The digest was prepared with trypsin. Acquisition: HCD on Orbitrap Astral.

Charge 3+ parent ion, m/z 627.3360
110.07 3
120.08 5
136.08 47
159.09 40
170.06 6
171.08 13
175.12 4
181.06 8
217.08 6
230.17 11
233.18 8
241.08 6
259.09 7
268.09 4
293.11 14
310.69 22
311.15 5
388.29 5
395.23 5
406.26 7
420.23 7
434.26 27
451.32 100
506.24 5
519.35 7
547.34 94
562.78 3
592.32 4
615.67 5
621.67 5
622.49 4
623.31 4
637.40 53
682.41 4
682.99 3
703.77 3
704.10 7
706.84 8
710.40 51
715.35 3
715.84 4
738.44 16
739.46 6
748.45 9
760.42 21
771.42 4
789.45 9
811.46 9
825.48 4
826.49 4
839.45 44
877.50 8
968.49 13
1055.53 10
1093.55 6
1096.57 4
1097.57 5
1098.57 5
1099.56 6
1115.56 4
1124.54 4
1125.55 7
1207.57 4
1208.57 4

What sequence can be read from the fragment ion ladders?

Precursor record: m/z 627.3360 | charge 3+ | neutral mass 1878.986 Da.

y series, read from the C-terminus, starting from water plus a proton (19.018):
y1 451.32: +432.30 = K(+304.21)
y2 637.40: +186.08 = W
y3 738.44: +101.04 = T
y4 825.48: +87.04 = S
Interval from the last y ion to the full peptide (MH+): 1054.51 = a gap that this step does not resolve

b series, read from the N-terminus, beginning at a proton (1.007):
b1 434.26: +433.25 = E with the terminal +304.21
b2 547.34: +113.08 = L/I
b3 710.40: +163.06 = Y
b4 839.45: +129.05 = E
b5 968.49: +129.04 = E
b6 1055.53: +87.04 = S

(tmtpro)-EIYEESSTWK(tmtpro), calculated mass 1878.986 Da, is the peptide that was matched. Caveat: nothing in these steps tells L from I.

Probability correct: 0.99
Peaks accounted for:
ion	m/z
imm. Y	136.08
imm. W	159.09
int ES	217.08
int EE-H2O	241.08
int EE	259.09
int YE	293.11
y2-NH3++	310.69
a1+	406.26
b1+	434.26
y1+	451.32
a2+	519.35
b2+	547.34
y2+	637.40
a3+	682.41
b3+	710.40
y3+	738.44
y4+	825.48
y4+ iso1	826.49
b4+	839.45
b5+	968.49
b6+	1055.53
b7-H2O+	1124.54